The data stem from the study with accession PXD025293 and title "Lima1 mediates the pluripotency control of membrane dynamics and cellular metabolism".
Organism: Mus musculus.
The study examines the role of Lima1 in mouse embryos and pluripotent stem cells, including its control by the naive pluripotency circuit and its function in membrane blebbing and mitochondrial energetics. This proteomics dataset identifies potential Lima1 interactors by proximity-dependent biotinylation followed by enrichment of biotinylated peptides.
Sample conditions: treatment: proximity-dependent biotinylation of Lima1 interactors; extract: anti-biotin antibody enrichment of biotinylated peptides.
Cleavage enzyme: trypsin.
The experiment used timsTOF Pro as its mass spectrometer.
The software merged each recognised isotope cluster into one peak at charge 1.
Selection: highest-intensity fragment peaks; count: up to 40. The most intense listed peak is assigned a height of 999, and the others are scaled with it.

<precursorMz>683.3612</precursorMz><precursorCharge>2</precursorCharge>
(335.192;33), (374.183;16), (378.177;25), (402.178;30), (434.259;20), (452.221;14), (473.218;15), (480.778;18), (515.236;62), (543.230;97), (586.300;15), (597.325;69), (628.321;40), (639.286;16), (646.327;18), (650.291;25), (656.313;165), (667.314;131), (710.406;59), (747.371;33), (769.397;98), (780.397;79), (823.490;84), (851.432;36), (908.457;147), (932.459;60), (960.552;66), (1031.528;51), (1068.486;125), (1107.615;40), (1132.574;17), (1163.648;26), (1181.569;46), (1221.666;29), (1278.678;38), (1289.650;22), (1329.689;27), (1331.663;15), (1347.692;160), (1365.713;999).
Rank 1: SGNFHLIYVTSK
ID confidence: 99%
Modifications: none
Molecular formula: C63H96N16O18
Cleavages seen: 10 of 11
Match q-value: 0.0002
Measured neutral mass: 1364.708 Da
Peak annotations:
ion	m/z
prec+	1365.713
b6+	656.313
b7+	769.397
b5+	543.230
y7+	823.490
y5+	597.325
y8+	960.552
a5+	515.236
b8+	932.459
y6+	710.406
b9+	1031.528
y9+	1107.615
a6+	628.321
y11+	1278.678
y3+	335.192
y10+	1221.666
y4+	434.259
y8++	480.778
b10+	1132.574
b6-NH3+	639.286